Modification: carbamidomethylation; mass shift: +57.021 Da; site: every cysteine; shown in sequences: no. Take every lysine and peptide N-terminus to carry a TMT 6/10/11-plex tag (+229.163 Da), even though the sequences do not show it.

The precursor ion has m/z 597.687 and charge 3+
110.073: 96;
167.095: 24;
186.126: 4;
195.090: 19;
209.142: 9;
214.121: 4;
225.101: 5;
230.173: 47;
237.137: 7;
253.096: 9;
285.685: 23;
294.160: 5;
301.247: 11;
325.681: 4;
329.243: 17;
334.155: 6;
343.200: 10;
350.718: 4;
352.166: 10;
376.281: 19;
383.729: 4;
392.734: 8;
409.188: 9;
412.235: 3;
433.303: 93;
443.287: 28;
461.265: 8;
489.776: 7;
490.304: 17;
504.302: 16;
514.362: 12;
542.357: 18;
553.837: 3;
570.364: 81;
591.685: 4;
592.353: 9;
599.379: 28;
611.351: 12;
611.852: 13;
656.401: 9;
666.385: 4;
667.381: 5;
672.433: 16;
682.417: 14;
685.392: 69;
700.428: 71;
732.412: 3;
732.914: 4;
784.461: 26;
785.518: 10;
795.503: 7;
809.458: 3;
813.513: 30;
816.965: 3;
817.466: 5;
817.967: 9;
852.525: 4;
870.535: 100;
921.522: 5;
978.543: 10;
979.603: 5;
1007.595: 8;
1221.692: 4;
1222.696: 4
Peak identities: 376.281 = y1 +K, 433.303 = y2 +G, 570.364 = y3 +H, 285.685 = y3^2+, 685.392 = y4 +D, 343.200 = y4^2+, 784.461 = y5 +V, 392.734 = y5^2+, 921.522 = y6 +H, 461.265 = y6^2+, 978.543 = y7 +G, 489.776 = y7^2+, 329.243 = b1 +V, 443.287 = b2 +N, 542.357 = b3 +V, 599.379 = b4 +G, 700.428 = b5 +T, 813.513 = b6 +I, 870.535 = b7 +G, 1007.595 = b8 +H, 504.302 = b8^2+, 553.837 = b9^2+ +V, 1221.692 = b10 +D, 611.351 = b10^2+, 667.381 = y4-H2O, 383.729 = y5-H2O^2+, 682.417 = b5-H2O, 795.503 = b6-H2O, 852.525 = b7-H2O, 301.247 = a1, 514.362 = a3, 672.433 = a5, 785.518 = a6, 979.603 = a8, 591.685 = precursor-H2O^3+, 167.095 = internal GH-CO, 186.126 = internal NV-CO, 195.090 = internal GH, 209.142 = internal HV-CO, 214.121 = internal NV, 225.101 = internal DH-CO, 237.137 = internal HV, 253.096 = internal DH, 294.160 = internal GHV, 352.166 = internal HVD, 409.188 = internal GHVD, 110.073 = imm(H), 230.173 = intact tag, 611.852 = b10^2+ isotope, 1222.696 = b10 isotope
Proposed sequence: VNVGTIGHVDHGK (very high, 99%)
Modified residues: only the fixed ones
Formula: C73[13C]8H133N21[15N]2O22
Intensity explained: 93%
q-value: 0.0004
Protein: Elongation factor Tu (tuf, B8G1W4)
Observed mass: 1790.039 Da
Residues the ladder does not order: none

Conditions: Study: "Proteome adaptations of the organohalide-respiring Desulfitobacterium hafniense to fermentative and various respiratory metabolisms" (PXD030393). Taxon: Desulfitobacterium hafniense DCB-2. Sample details: strain: DCB-2; material: cells; extract: OFF-Gel peptide fraction; fraction: 10. Peptides were generated by digestion with trypsin. Setup: Orbitrap Fusion Lumos, HCD.